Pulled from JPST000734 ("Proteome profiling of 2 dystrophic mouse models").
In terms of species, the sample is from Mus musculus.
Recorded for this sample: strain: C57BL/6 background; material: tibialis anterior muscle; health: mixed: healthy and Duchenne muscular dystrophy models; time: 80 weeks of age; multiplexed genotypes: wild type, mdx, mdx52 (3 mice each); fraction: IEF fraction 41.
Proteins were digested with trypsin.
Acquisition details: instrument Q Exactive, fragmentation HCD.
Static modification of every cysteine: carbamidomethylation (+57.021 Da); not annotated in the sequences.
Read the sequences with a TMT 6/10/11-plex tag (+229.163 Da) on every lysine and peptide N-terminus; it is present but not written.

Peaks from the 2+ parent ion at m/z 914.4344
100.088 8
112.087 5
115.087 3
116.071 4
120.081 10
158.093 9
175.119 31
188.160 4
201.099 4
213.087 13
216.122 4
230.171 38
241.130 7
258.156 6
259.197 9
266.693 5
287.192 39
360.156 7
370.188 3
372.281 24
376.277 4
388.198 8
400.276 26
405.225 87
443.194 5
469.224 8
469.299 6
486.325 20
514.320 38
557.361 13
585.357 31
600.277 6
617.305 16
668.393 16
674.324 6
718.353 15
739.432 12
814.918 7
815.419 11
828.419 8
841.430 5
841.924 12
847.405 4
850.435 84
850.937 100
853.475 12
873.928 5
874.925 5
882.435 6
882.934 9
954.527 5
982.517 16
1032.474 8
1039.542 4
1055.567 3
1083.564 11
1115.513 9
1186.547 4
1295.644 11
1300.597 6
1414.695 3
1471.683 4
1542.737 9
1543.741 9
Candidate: GLNAM[Oxidation]ANETPDFM[Oxidation]R
Estimated confidence: 90%
Other contenders: none in contention
Modifications: oxidation on M5 and oxidation on M13
Molecular formula: C73[13C]4H123N20[15N]O26S2
Precursor mass error: +2.6 ppm
Share of listed intensity explained: 58%
Observed mass: 1826.854 Da
Stretches of unproven order: M5-D11, F12-M13
Labelled peaks: 112.09 is Imm-R-NH3 | 120.08 is Imm-F | 158.09 is y1-NH3 | 175.12 is y1 | 230.17 is intact tag | 258.16 is y2-CH4SO | 259.20 is a1 | 287.19 is b1 | 360.16 is internal PDF | 372.28 is a2 | 400.28 is b2 | 405.23 is y3-CH4SO | 469.22 is y3 | 486.33 is a3 | 514.32 is b3 | 557.36 is a4 | 585.36 is b4 | 617.31 is y5-CH4SO | 668.39 is b5-CH4SO | 718.35 is y6-CH4SO | 739.43 is b6-CH4SO | 853.48 is b7-CH4SO | 882.44 is p-CH4SO++ | 882.93 is p-CH4SO++ M+1 | 982.52 is b8-CH4SO | 1032.47 is y9-CH4SO | 1083.56 is b9-CH4SO | 1295.64 is b11-CH4SO